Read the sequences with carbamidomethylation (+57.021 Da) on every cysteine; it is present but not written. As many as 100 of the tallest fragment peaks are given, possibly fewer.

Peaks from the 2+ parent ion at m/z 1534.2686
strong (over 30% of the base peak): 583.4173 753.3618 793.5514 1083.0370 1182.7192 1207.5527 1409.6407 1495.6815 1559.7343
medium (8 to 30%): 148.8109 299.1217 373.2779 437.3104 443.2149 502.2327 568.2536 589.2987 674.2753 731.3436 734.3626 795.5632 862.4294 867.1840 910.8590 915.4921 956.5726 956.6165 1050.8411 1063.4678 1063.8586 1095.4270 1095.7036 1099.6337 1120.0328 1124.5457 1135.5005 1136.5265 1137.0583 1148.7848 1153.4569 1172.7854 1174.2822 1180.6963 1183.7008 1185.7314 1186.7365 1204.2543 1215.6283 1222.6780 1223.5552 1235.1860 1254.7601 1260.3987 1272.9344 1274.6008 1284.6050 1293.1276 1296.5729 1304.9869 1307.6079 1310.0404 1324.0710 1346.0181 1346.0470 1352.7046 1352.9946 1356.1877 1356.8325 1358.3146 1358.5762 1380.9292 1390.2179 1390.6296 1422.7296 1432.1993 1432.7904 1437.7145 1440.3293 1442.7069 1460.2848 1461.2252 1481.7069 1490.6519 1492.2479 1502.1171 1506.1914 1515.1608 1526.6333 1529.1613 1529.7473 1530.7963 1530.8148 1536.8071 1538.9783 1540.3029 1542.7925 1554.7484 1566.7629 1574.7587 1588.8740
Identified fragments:
m/z 373.2779: y3
m/z 583.4173: y5
m/z 734.3626: b6-H2O
m/z 793.5514: y7
m/z 956.6165: y8
m/z 1135.5005: b9
m/z 1182.7192: y10
m/z 1307.6079: b11
m/z 1390.6296: b12-H2O
m/z 1588.8740: y14
Possible identities:
1. YEQFALYGYATTADGYAPEYPLPLIIK - 90%
Formula: C148H211N29O42; Precursor error: -1.3 ppm; Explained intensity: 16%; Bonds covered: 8 of 26; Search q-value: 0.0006; Organism: Homo sapiens

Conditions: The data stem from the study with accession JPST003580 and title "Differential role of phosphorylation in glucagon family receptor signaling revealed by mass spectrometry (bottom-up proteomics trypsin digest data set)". The material is from Homo sapiens. Sample conditions: strain: FreeStyle 293-F; material: cells; treatment: vehicle (DMSO); time: 10 min. The protein sample was treated with trypsin for digestion.